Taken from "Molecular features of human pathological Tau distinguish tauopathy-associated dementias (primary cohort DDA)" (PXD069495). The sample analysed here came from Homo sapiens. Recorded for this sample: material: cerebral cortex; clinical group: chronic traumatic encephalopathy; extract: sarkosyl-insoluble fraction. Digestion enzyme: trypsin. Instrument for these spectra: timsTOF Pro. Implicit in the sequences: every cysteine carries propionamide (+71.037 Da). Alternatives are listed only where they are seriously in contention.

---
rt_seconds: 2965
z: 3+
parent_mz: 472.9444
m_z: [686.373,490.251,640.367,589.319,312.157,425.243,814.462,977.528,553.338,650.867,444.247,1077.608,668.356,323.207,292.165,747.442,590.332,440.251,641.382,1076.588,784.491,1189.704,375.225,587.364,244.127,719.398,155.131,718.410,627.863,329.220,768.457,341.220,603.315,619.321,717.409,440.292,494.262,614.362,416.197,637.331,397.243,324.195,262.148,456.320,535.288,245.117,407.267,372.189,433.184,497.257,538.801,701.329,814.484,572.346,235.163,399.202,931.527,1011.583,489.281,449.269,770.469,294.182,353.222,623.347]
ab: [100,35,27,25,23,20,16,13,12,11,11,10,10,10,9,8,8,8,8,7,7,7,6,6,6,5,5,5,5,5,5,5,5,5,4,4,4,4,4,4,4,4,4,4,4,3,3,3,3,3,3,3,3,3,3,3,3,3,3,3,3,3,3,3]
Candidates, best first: {"VQIVYKPVDLS(+27.99)K": "90%"}
Precursor error: +6.3 ppm; Matched intensity: 59%; Bonds covered: 8 of 11; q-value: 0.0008; Residues the ladder does not order: V1-Q2, L10-K12
Interpreted peaks: 686.373 y6, 490.251 y4, 589.319 y5, 312.157 internal PVD, 425.243 internal PVDL, 814.462 y7, 977.528 y8, 650.867 y11-NH3(2+), 668.356 y6-H2O, 323.207 b3-H2O, 292.165 internal YK, 440.251 internal KPVD, 1076.588 y9, 1189.704 y10, 375.225 y3, 244.127 y2-H2O, 341.220 b3, 440.292 b4, 324.195 b3-NH3, 245.117 y2-NH3, 538.801 y9(2+)